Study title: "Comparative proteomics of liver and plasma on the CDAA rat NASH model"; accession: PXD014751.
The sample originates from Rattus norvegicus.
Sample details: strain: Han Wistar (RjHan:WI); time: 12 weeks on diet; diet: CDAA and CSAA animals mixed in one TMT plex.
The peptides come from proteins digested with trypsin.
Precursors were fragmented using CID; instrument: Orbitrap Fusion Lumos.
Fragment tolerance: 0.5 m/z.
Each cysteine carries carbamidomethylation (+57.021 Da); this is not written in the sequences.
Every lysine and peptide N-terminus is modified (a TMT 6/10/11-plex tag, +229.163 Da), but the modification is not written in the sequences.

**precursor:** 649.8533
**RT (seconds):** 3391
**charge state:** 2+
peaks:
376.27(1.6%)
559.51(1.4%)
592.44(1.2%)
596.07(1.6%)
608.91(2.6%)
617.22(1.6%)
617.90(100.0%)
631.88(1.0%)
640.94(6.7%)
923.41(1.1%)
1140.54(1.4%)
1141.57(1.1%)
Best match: TM(ox)TQSEK
How sure: 55%
Other contenders: none
Neutral mass: 1297.692 Da
Peak assignments: 376.27: y1 | 592.44: y3 | 640.94: precursor-H2O^2+ | 923.41: b6